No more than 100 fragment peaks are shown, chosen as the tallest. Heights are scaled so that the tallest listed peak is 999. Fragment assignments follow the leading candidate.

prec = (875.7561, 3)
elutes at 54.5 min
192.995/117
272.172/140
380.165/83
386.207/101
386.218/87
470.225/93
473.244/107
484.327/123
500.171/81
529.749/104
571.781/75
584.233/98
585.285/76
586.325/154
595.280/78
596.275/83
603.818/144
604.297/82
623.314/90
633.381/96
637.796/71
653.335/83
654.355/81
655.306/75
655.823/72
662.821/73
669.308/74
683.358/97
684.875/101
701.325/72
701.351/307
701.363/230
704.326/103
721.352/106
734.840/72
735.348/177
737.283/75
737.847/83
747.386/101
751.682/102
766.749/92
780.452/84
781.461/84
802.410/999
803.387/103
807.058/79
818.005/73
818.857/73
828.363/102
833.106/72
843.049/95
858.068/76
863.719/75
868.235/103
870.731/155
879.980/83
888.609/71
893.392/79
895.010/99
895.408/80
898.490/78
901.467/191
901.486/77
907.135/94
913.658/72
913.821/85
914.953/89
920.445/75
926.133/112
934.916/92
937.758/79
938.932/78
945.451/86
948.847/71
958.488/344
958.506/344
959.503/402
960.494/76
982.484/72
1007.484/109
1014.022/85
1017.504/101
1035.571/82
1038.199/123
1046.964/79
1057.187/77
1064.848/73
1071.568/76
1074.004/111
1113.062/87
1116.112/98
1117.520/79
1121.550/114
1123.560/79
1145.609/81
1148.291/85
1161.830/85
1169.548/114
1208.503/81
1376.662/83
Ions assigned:
- y2 +PR, 272.17
- y3 +N, 386.22
- y4 +S, 473.24
- y5 +I, 586.33
- y6 +D, 701.36
- y7 +T, 802.41
- y8 +V, 901.47
- y9 +G, 958.49
- y10 +Y, 1121.55
- y20²⁺, 1074.00
- b7, 721.35
- b11, 1169.55
- y6-H2O, 683.36
- b7-NH3, 704.33
- b8-NH3, 803.39
Potential peptides:
1. IYTTNGAVADYFSTYGVTDISNPR, firm
Modifications: none
Precursor error: +2.7 ppm
Backbone bonds with an ion: 12 of 23
Source protein: Crotonobetainyl-CoA reductase (NEF87_001191, A0ABY6HN16)
Residues: 192-215
Measured neutral mass: 2624.246 Da
Residues the ladder does not order: I1-T4, N5-A7, V8-Y11, F12-T14, P23-R24

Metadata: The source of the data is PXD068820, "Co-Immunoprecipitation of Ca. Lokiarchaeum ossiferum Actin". Species: Candidatus Lokiarchaeum ossiferum. Conditions of this sample: material: formaldehyde-crosslinked cell lysate; treatment: anti-Lokiactin antibody pull-down; extract: immunoprecipitation, on-bead digest. For digestion, trypsin was used. The mass spectrometer was timsTOF HT.